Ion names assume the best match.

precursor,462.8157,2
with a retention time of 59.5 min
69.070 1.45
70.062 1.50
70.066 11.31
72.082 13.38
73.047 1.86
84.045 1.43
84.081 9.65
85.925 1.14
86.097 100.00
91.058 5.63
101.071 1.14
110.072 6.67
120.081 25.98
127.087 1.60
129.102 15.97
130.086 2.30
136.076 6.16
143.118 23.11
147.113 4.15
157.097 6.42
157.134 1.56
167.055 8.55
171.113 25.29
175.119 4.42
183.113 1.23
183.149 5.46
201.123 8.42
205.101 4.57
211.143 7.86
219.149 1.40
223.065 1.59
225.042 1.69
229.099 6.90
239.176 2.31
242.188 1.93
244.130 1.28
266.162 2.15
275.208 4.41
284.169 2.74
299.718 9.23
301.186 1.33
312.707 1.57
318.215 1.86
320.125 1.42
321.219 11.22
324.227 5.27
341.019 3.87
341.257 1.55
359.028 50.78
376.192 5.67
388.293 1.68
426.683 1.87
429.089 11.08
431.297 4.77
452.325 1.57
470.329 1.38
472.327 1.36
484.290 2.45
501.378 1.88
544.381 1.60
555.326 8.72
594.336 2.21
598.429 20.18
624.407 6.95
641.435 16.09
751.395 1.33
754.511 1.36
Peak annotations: 147.113 -> y1 | 318.215 -> y2 | 431.297 -> y3 | 544.381 -> y4 | 641.435 -> y5 | 321.219 -> y5^2 | 754.511 -> y6 | 171.113 -> b2 | 129.102 -> y1-18 | 130.086 -> y1-17 | 301.186 -> y2-17 | 624.407 -> y5-17 | 312.707 -> y5-17^2 | 143.118 -> a2 | 183.149 -> int. IP-28 | 211.143 -> int. IP | 324.227 -> int. IPL | 70.066 -> immonium P | 72.082 -> immonium V | 84.081 -> immonium K-17 | 86.097 -> immonium L/I
Hits:
1. AVIPLLK(+43.01)K 90%
Cleavages seen: 6 of 7
Taxon: Dreissena polymorpha
Precursor neutral mass: 923.617 Da

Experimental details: Sample species: Dreissena polymorpha. Protease used: trypsin. The instrument was Q Exactive.